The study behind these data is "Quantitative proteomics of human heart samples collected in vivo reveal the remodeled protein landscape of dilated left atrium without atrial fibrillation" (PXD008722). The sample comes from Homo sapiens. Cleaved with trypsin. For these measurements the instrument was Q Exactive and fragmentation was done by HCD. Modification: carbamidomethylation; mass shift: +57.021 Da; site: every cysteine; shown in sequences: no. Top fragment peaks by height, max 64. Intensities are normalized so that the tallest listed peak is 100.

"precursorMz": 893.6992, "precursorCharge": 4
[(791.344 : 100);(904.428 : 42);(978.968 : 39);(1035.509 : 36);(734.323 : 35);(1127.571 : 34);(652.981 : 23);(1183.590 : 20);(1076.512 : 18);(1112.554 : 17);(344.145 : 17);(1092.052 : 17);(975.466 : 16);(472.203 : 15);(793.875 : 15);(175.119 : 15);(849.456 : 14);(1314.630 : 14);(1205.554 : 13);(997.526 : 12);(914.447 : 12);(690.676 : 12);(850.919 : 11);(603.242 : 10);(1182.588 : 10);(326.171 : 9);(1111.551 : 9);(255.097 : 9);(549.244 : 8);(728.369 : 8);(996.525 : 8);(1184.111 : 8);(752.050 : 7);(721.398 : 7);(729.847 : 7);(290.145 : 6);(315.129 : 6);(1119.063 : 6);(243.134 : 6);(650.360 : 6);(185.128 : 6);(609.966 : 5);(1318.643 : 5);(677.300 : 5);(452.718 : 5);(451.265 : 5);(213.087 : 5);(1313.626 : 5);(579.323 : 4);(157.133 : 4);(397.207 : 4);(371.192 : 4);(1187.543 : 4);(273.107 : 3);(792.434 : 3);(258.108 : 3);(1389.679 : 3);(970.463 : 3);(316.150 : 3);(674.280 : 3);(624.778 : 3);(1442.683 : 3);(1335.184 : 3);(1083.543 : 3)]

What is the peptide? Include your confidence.
MGATKEEREDTPIQLQELLALETALGGQCVDR, probability 0.99

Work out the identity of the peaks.
175.119 (y1), 290.145 (y2), 549.244 (y4), 677.300 (y5), 734.323 (y6), 791.344 (y7), 904.428 (y8), 452.718 (y8^2), 975.466 (y9), 1076.512 (y10), 1205.554 (y11), 1318.643 (y12), 1389.679 (y13), 1335.184 (y24^2), 624.778 (b11^2), 729.847 (b13^2), 793.875 (b14^2), 914.447 (b16^2), 609.966 (b16^3), 978.968 (b17^2), 652.981 (b17^3), 1035.509 (b18^2), 690.676 (b18^3), 1092.052 (b19^2), 728.369 (b19^3), 1127.571 (b20^2), 752.050 (b20^3), 1184.111 (b21^2), 1187.543 (y11-18), 970.463 (b17-17^2), 1083.543 (b19-17^2), 1119.063 (b20-17^2), 157.133 (internal-LA-28), 185.128 (internal-LA), 243.134 (internal-EL), 258.108 (internal-QE), 371.192 (internal-LQE)

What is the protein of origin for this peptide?
Telethonin (TCAP, O15273), residues 99 to 130.